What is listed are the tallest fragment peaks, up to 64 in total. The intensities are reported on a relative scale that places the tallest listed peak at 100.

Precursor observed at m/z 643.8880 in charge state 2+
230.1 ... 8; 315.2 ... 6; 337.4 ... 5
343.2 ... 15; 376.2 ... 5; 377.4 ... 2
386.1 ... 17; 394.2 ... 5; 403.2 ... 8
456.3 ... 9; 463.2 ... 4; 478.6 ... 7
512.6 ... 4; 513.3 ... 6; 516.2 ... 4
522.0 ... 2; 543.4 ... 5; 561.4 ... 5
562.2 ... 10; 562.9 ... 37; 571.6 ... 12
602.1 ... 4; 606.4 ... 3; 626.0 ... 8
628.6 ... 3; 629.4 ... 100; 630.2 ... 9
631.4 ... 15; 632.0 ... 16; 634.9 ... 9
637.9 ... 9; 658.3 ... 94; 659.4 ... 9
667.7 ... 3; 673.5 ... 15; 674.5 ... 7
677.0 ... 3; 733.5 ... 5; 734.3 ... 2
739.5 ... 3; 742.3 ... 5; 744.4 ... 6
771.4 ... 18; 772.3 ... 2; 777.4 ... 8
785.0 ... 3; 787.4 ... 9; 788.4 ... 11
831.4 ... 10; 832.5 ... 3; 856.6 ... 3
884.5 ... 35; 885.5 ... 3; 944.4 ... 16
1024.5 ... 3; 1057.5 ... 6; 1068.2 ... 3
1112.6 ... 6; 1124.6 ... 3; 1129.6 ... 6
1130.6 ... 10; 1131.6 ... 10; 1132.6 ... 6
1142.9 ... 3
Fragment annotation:
403.2	y3 +PMR
516.2	y4 +L
629.4	y5 +L
744.4	y6 +D
831.4	y7 +S
944.4	y8 +L
343.2	b1 +[TMT6plex]-L
456.3	b2 +L
543.4	b3 +S
658.3	b4 +D
771.4	b5 +L
884.5	b6 +L
1112.6	b8 +PM
386.1	y3-NH3
856.6	a6
634.9	precursor-H2O²⁺
630.2	y5+i
659.4	b4+i
772.3	b5+i
832.5	y7+i
885.5	b6+i
Possible peptides:
- [TMT6plex]-LLSDLLPMR: 0.99
Mods: a TMT 6/10/11-plex tag on the N-terminus; Elemental formula: C55[13C]4H104N13[15N]O15S; Intensity explained: 56%; Bond coverage: 7 of 8; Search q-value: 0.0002; Protein match: Broad substrate specificity ATP-binding cassette transporter ABCG2 (ABCG2, Q9UNQ0); Location: 474-482; Neutral mass: 1285.761 Da; Residues the ladder does not order: P7-M8

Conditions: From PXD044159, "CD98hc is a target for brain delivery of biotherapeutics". Taxon: Homo sapiens. For digestion, trypsin was used. Spectra were recorded on Orbitrap Fusion using CID fragmentation. Fragment masses are of low resolution, good to about 0.5 m/z.